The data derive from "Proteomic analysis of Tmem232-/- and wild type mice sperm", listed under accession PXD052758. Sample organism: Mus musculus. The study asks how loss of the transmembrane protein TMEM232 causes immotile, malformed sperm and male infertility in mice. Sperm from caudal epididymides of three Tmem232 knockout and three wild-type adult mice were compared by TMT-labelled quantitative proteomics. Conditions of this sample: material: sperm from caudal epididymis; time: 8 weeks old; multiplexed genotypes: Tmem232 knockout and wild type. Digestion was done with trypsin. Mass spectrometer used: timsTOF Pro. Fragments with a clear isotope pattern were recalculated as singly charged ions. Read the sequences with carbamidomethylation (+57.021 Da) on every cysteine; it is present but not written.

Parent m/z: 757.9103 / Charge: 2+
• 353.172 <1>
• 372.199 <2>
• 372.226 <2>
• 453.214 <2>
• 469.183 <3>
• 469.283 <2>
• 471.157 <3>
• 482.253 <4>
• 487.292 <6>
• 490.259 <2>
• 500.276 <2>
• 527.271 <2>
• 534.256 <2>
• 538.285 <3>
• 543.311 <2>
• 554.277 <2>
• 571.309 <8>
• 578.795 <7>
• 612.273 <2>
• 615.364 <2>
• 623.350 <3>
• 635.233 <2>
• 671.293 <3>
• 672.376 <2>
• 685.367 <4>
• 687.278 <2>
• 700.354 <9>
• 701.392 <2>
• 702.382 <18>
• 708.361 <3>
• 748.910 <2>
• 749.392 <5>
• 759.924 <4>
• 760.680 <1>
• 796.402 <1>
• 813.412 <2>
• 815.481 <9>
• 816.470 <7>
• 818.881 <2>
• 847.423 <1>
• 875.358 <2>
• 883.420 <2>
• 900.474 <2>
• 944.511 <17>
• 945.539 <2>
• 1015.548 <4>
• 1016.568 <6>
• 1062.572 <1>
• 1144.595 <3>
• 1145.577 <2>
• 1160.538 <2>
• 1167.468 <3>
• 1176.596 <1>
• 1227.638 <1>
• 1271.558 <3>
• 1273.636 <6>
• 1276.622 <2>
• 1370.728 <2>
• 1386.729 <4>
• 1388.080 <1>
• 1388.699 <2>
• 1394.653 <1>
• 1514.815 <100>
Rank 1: KLEEAELSQQALR [secure, 99%]
PTMs: none
Mass error: -2.6 ppm
Cleavages seen: 11 of 12
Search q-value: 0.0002
Protein match: Coiled-coil domain containing 116 (Ccdc116, A0A338P7I8)
Residues: 506-518
Precursor neutral mass: 1513.806 Da
Order not shown by the fragments: L12-R13
Ions assigned: 487.292 (y4+), 615.364 (y5+), 702.382 (y6+), 815.481 (y7+), 944.511 (y8+), 1015.548 (y9+), 1144.595 (y10+), 1273.636 (y11+), 1386.729 (y12+), 500.276 (b4+), 571.309 (b5+), 700.354 (b6+), 900.474 (b8+), 578.795 (b10++), 1227.638 (b11+), 685.367 (y6-NH3+), 482.253 (b4-H2O+), 554.277 (b5-NH3+), 796.402 (b7-NH3+), 543.311 (a5+), 748.910 (precursor-H2O++), 749.392 (precursor-NH3++), 1514.815 (precursor+)